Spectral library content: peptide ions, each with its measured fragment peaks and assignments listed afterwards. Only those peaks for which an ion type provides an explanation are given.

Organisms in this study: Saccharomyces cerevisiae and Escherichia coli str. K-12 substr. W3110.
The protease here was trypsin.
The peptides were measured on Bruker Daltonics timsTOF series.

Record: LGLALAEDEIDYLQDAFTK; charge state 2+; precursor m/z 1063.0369
284.198 21 [b3]
327.240 13 [a4]
355.233 36 [b4]
395.235 16 [y3]
440.325 34 [a5]
466.265 22 [y4]
468.319 79 [b5]
511.360 48 [a6]
539.353 32 [b6]
581.293 48 [y5]
668.395 79 [b7]
709.351 51 [y6]
783.426 39 [b8]
822.434 24 [y7]
885.919 26 [y15++]
912.456 32 [b9]
985.500 33 [y8]
1025.544 17 [b10]
1100.537 47 [y9]
1213.612 30 [y10]
1457.681 36 [y12]
1657.770 40 [y14]
2125.065 999 [prec]
Reliability: 99%

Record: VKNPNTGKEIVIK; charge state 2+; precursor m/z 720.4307
260.196 16 [y2]
342.213 64 [b3]
541.303 11 [b10++]
549.827 44 [y10++]
601.394 15 [y5]
670.892 28 [y12++]
839.458 23 [b8]
1001.598 10 [y9]
1002.595 12 [y9 M+1]
1098.646 337 [y10]
1180.673 24 [b11]
1194.676 37 [y11-H2O]
1212.687 207 [y11]
1293.748 70 [b12]
1340.781 60 [y12]
1439.853 999 [prec]
Reliability: 99%

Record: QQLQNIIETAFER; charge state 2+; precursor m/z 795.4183
481.244 317 [b4-NH3]
595.289 198 [b5-NH3]
612.311 152 [b5]
725.397 152 [b6]
752.359 492 [y6]
865.441 999 [y7]
967.518 136 [b8]
1092.570 631 [y9]
1093.567 839 [y9 M+1]
1203.605 178 [y10-NH3]
1220.623 227 [y10]
1333.712 239 [y11]
1589.833 978 [prec]
Reliability: 99%

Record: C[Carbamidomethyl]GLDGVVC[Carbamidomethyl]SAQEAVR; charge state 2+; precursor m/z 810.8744
428.159 44 [b4-H2O]
446.166 121 [b4]
474.270 73 [y4]
475.199 51 [a5]
503.189 84 [b5]
574.264 153 [a6]
584.245 62 [b6-H2O]
602.258 274 [b6]
602.331 68 [y5]
673.330 89 [a7]
673.366 67 [y6]
701.326 285 [b7]
702.359 52 [y13++]
760.394 169 [y7]
920.423 644 [y8]
1019.490 999 [y9]
1118.561 130 [y10]
1175.584 56 [y11]
1176.593 65 [y11 M+1]
1290.603 72 [y12]
Reliability: 99%